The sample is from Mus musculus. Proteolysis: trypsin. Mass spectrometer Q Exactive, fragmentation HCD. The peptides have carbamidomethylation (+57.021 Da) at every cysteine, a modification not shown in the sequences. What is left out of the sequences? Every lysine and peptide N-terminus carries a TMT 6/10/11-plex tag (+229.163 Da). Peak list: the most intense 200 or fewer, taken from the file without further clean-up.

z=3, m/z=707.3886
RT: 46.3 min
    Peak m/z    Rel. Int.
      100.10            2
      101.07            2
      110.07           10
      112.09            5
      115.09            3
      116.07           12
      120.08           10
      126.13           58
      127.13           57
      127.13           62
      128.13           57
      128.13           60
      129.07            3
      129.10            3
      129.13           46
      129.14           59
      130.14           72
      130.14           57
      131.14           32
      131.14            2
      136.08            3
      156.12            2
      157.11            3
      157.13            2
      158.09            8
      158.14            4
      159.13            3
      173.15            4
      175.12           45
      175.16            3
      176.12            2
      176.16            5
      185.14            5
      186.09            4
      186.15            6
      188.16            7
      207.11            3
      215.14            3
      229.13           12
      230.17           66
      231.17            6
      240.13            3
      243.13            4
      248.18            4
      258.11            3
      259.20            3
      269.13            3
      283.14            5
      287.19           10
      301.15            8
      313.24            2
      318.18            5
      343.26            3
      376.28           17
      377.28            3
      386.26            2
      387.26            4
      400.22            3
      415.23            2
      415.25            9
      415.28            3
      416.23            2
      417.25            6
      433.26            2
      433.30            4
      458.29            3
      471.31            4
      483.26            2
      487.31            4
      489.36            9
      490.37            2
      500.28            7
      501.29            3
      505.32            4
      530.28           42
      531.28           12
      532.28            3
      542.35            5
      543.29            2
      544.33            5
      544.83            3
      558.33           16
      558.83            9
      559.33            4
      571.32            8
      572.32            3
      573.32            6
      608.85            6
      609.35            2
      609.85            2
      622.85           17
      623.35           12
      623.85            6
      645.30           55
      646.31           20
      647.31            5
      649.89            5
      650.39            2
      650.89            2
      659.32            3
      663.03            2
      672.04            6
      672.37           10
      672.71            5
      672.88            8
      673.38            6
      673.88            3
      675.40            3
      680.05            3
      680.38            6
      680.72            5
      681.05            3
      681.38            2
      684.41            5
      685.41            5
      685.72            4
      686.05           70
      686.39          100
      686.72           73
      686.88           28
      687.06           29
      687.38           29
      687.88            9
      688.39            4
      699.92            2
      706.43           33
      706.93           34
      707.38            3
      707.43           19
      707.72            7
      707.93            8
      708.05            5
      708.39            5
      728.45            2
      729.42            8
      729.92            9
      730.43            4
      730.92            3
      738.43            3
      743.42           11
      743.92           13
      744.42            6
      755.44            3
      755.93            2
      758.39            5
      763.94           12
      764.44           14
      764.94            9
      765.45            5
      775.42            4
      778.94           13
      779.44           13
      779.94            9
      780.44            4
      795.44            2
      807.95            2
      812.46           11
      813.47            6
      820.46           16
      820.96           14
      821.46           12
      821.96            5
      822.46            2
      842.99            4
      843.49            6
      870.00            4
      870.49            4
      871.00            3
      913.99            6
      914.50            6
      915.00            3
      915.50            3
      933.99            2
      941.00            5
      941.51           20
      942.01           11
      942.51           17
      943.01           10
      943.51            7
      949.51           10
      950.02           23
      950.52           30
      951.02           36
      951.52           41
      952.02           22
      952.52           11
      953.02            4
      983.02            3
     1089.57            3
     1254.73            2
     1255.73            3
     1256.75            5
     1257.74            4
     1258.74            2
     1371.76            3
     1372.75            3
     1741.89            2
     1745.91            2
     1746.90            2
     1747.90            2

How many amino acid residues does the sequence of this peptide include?
Residue count: 14.

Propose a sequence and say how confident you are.
GQDDLKEQLAM[Oxidation]VE[Methyl]R
Confidence: 90%

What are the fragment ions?
101.07  imm. Q
112.09  imm. R-NH3
126.13  tag reporter
127.13  tag reporter
127.13  tag reporter
128.13  tag reporter
128.13  tag reporter
129.13  tag reporter
129.14  tag reporter
130.14  tag reporter
130.14  tag reporter
131.14  tag reporter
131.14  tag reporter
157.11  y1-H2O
158.09  y1-NH3
175.12  y1
176.12  y1+i
230.17  intact tag
231.17  intact tag+i
259.20  a1
287.19  b1
301.15  y2-NH3
318.18  y2
387.26  a2
400.22  y3-NH3
415.25  b2
417.25  y3
500.28  y4-CH4SO
501.29  y4-CH4SO+i
530.28  b3
531.28  b3+i
532.28  b3+2i
558.33  b6^2
558.83  b6^2+i
559.33  b6^2+2i
571.32  y5-CH4SO
572.32  y5-CH4SO+i
622.85  b7^2
623.35  b7^2+i
623.85  b7^2+2i
645.30  b4
646.31  b4+i
647.31  b4+2i
684.41  y6-CH4SO
686.05  p-CH4SO^3
686.39  p-CH4SO^3+i
686.72  p-CH4SO^3+2i
686.88  b8^2
687.06  p-CH4SO^3+3i
687.38  b8^2+i
687.88  b8^2+2i
688.39  b8^2+3i
706.43  y10-CH4SO^2
706.93  y10-CH4SO^2+i
707.43  y10-CH4SO^2+2i
707.93  y10-CH4SO^2+3i
728.45  internal LKEQ
729.42  y10-H2O^2
729.92  y10-H2O^2+i
730.43  y10-H2O^2+2i
738.43  y10^2
743.42  b9^2
743.92  b9^2+i
744.42  b9^2+2i
758.39  b5
778.94  b10^2
779.44  b10^2+i
779.94  b10^2+2i
780.44  b10^2+3i
812.46  y7-CH4SO
813.47  y7-CH4SO+i
941.51  y8-CH4SO
942.51  y8-CH4SO+i
943.51  y8-CH4SO+2i

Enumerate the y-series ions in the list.
y1, y2, y3 and y10.